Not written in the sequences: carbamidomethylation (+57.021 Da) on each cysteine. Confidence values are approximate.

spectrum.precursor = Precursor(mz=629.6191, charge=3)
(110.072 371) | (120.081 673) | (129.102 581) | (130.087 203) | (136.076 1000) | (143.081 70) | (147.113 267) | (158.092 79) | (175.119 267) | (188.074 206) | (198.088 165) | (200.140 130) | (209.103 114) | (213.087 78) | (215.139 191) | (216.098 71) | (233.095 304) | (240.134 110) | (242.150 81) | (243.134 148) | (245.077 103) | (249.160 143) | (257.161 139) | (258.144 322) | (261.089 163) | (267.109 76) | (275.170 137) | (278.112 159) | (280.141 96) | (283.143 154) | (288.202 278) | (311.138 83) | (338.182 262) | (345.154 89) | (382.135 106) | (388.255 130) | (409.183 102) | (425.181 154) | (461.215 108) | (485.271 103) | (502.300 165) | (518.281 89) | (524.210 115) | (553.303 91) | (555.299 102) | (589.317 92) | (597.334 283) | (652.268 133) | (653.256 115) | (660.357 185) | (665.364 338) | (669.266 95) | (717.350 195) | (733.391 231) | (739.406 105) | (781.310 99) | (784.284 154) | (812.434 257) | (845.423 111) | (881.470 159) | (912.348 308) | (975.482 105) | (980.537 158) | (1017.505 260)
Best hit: MEAAHEDQYFYNLQK
Conf.: 99%
Calculated monoisotopic mass: 1885.8305 Da
Precursor error: +2.6 ppm
Share of listed intensity explained: 59%
Bond coverage: 10 of 14
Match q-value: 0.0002
Protein match: Regulatory protein zeste (LOC409090, A0A7M7IMA3)
Taxon: Apis mellifera
Neutral mass: 1885.835 Da
Marked peaks: 147.113 (y1) | 275.170 (y2) | 388.255 (y3) | 502.300 (y4) | 665.364 (y5) | 812.434 (y6) | 975.482 (y7) | 261.089 (b2) | 669.266 (b6) | 784.284 (b7) | 912.348 (b8) | 129.102 (y1-H2O) | 130.087 (y1-NH3) | 257.161 (y2-H2O) | 258.144 (y2-NH3) | 485.271 (y4-NH3) | 233.095 (a2) | 143.081 (int AA) | 209.103 (int AH) | 242.150 (int LQ) | 245.077 (int ED) | 267.109 (int HE) | 278.112 (int YN) | 280.141 (int AAH) | 283.143 (int YF-CO) | 311.138 (int YF) | 382.135 (int HED) | 409.183 (int EAAH) | 425.181 (int FYN) | 110.072 (imm. H) | 120.081 (imm. F) | 136.076 (imm. Y)

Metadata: The analysed material came from Apis mellifera. Digest: trypsin. The peptides were measured on Q Exactive.